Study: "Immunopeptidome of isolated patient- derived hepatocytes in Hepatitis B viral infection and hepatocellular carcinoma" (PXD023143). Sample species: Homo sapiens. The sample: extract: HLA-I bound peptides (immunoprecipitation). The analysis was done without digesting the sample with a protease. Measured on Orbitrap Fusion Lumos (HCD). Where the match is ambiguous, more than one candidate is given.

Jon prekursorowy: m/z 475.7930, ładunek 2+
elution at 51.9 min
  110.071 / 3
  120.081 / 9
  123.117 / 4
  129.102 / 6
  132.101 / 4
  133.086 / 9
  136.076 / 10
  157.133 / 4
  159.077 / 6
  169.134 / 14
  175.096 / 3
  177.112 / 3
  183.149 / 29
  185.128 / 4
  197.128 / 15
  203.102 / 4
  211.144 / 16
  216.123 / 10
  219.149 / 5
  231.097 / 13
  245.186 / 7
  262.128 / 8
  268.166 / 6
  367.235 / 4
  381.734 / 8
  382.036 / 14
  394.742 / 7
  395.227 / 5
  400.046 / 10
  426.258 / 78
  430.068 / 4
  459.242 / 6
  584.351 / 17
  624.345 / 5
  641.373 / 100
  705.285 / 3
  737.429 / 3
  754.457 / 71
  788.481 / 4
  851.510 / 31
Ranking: {"VPLGPRLQA": "near certain"}
Formula: C43H75N13O11
Calculated monoisotopic mass: 949.5709 Da
Matched intensity: 69%
Bonds covered: 4 of 8
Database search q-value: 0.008
Protein: Cullin-9 (CUL9, Q8IWT3)
Location: 12-20
Organism: Homo sapiens
Neutral mass: 949.571 Da
Order not fixed by the main ion series: P5-A9
Annotation: a2 169.134, internal PL-CO 183.149, b2 197.128, internal PL 211.144, internal PLG 268.166, b4 367.235, y8++ 426.258, y5 584.351, y6-NH3 624.345, y6 641.373, y7-NH3 737.429, y7 754.457, y8 851.510